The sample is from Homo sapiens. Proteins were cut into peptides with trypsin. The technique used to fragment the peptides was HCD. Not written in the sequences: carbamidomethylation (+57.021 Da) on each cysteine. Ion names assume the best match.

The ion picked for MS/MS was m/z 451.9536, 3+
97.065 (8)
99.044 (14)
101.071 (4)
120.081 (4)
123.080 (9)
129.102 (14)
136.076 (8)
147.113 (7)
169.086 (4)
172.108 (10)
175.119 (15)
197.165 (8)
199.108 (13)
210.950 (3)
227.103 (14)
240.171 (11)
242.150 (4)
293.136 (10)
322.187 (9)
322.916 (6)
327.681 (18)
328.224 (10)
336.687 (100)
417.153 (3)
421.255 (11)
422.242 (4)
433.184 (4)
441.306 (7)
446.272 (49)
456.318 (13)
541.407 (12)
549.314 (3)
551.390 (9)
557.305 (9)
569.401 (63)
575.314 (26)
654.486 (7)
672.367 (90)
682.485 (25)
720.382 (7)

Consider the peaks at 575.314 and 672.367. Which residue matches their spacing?
The spacing comes out at 97.053. That corresponds to proline (P), residue mass 97.053.

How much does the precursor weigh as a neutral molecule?
That works out to 1352.839 Da: (m/z − 1.00728) × 3.

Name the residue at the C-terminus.
Arginine, written R.

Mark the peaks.
336.687 y6++, 672.367 y6, 569.401 b5, 446.272 y4, 575.314 y5, 682.485 b6, 327.681 y6-H2O++, 175.119 y1, 227.103 internal-PE, 199.108 internal-PE-CO, 456.318 b4, 541.407 a5, 328.224 internal-LTL, 557.305 y5-H2O, 551.390 b5-H2O, 441.306 internal-LTLL, 654.486 a6

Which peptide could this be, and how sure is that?
KLTLLIPETAVR
Conf.: secure, 99%